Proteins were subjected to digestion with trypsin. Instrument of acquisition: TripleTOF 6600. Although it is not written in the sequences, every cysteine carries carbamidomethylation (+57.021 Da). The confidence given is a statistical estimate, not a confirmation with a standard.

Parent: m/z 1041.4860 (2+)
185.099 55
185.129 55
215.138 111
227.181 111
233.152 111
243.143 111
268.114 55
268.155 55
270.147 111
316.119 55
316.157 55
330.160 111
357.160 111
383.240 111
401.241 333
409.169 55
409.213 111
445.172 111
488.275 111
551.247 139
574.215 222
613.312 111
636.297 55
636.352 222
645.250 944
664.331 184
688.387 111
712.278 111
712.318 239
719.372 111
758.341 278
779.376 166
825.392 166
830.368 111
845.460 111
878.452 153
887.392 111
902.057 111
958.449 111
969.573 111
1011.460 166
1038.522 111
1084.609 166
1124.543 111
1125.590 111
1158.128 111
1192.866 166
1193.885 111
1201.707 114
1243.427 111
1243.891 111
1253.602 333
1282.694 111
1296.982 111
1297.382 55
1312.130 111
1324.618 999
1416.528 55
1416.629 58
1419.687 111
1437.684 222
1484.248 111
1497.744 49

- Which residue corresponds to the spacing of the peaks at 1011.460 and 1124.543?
  Subtraction gives 113.083, which matches the residue mass of leucine or isoleucine (L/I) (113.084).

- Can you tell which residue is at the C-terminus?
  The residue is lysine (K).

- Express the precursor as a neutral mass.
  2080.957 Da, from (m/z − 1.00728) × 2.

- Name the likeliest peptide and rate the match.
  (-17.03)-QAFDEAIAELDALGEESYK
Confidence: very high, 99%

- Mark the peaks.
  185.129 is int(AI), 445.172 is b4, 574.215 is b5, 645.250 is b6, 712.318 is y6, 719.372 is y13++, 758.341 is b7, 825.392 is y7, 1011.460 is y9, 1124.543 is y10, 1253.602 is y11, 1324.618 is y12, 1419.687 is y13-H2O, 1437.684 is y13

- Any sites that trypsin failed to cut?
  No.

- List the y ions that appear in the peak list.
  y6, y7, y9, y10, y11, y12 and y13.

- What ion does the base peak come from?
  At m/z 1324.618: y12, corresponding to the last 12 residues (AELDALGEESYK), charge 1+.